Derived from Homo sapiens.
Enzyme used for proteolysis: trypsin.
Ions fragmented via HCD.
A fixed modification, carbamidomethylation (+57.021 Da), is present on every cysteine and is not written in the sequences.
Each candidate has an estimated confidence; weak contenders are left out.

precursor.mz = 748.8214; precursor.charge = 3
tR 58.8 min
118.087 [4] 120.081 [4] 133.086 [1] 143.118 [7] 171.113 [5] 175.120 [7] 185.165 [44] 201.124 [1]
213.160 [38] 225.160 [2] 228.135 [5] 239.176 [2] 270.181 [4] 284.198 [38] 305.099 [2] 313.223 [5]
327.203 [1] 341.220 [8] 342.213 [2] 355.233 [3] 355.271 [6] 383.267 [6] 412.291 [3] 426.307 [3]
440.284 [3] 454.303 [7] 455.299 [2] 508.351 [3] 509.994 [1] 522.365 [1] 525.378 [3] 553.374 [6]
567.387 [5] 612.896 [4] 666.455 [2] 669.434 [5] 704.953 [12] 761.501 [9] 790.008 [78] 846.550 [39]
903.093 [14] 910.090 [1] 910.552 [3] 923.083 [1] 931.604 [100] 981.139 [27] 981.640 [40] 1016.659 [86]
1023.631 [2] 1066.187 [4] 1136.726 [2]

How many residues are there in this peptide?
Length: 22 residues.

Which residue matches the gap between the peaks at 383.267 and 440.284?
Between the peaks lies a gap of 57.017, matching glycine (G), for which the residue mass is 57.021.

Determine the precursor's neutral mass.
(m/z − 1.00728) × 3 = 2243.442 Da.

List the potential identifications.
LVAVGLLGIALALLGERLLALR - 0.99

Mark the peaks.
143.118  internal-VA-CO
171.113  internal-VA
175.120  y1
185.165  a2
213.160  b2
228.135  internal-AVG
270.181  internal-VAV
284.198  b3
327.203  internal-VAVG
341.220  internal-AVGL
342.213  y3-NH3
355.233  internal-LGIA
355.271  a4
383.267  b4
412.291  a5
440.284  b5
455.299  y4-NH3
525.378  a6
553.374  b6
612.896  y11++
666.455  b7
669.434  y12++
704.953  y13++
761.501  y14++
790.008  y15++
846.550  y16++
903.093  y17++
910.552  y8-NH3
923.083  y18-NH3++
931.604  y18++
981.139  y19++
981.640  y19++ 13C
1016.659  y20++
1023.631  y9-NH3
1066.187  y21++
1136.726  y10-NH3